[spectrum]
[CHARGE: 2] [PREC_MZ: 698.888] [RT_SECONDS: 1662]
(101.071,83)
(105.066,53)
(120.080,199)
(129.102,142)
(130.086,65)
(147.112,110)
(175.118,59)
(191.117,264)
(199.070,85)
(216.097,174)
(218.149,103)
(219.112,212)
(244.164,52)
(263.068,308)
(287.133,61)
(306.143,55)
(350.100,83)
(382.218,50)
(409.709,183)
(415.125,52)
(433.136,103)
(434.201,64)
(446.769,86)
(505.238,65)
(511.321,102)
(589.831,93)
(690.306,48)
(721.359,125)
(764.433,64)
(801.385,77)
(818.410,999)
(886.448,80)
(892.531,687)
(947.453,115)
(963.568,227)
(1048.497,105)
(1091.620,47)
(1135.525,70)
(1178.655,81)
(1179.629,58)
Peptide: AFSQAPQRPPVAK
Estimated confidence: 99%
Modified residues: none | Chemical formula: C63H101N19O17 | Monoisotopic mass: 1395.7623 Da | Backbone bonds with an ion: 7 of 12 | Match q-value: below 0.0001 | Protein's organism: Sparus aurata | Measured neutral mass: 1395.761 Da
Matched peaks:
y1: 147.112
y2: 218.149
y5: 511.321
y8: 892.531
y8++: 446.769
y9: 963.568
y10: 1091.620
y11: 1178.655
y11++: 589.831
b2: 219.112
b3: 306.143
b4: 434.201
b5: 505.238
b8: 886.448
b11: 1179.629
y1-H2O: 129.102
y1-NH3: 130.086
a2: 191.117
int SQ: 216.097
int SQA: 287.133
int PQR: 382.218
imm(Q): 101.071
imm(F): 120.080

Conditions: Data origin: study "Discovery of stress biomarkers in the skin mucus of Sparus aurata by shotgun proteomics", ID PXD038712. The material is from Sparus aurata. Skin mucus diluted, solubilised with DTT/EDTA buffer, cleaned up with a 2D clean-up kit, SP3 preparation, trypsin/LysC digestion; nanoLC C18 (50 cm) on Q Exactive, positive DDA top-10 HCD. Conditions of this sample: material: skin mucus; treatment: hypoxia. The protein sample was treated with trypsin for digestion. Spectra from Q Exactive.